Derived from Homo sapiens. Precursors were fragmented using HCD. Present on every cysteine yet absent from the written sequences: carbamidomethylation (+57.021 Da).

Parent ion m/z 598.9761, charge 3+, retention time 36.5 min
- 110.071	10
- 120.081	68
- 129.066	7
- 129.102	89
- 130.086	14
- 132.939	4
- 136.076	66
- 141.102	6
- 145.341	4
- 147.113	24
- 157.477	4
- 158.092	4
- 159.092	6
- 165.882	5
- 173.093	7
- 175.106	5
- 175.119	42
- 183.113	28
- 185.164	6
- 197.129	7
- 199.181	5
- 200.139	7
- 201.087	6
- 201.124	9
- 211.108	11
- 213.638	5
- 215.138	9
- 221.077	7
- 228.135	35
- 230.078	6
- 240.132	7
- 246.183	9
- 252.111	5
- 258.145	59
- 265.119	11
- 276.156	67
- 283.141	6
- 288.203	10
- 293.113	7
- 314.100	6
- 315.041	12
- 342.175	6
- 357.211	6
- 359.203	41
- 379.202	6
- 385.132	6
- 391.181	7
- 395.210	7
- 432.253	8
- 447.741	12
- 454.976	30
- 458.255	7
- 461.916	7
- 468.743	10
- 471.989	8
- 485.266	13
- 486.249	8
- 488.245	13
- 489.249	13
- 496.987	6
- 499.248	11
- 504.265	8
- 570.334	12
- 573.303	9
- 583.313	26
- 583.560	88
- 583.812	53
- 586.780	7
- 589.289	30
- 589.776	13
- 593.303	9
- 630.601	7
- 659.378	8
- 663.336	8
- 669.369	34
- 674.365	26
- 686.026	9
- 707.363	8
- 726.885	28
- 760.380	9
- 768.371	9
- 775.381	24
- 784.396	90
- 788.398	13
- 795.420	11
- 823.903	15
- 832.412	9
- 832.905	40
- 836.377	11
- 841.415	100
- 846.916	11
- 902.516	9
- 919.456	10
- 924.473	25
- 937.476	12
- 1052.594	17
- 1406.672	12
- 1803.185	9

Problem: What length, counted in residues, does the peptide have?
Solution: 15 residues.

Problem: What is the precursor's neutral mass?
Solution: (m/z − 1.00728) × 3 = 1793.906 Da.

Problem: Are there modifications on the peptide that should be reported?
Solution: No.

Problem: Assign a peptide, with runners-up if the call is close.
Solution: LNDDTALKEYKIDEK
Certainty: confident, 99%

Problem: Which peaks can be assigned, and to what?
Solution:
129.102  y1-H2O
130.086  y1-NH3
136.076  imm(Y)
147.113  y1
200.139  a2
211.108  b2-NH3
228.135  b2
258.145  y2-H2O
276.156  y2
357.211  KID internal
391.181  y3
486.249  y4-H2O
504.265  y4
593.303  p-NH3(3+)
669.369  y11(2+)
726.885  y12(2+)
760.380  b13(2+)
775.381  y13-H2O(2+)
784.396  y13(2+)
795.420  y6
832.412  y14-H2O(2+)
832.905  y14-NH3(2+)
841.415  y14(2+)
924.473  y7

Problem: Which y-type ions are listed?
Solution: y1, y2, y3, y4, y6, y7, y11, y12, y13 and y14.

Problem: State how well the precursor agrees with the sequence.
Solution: m/z calculated: 598.9755. Resulting error: +1.0 ppm.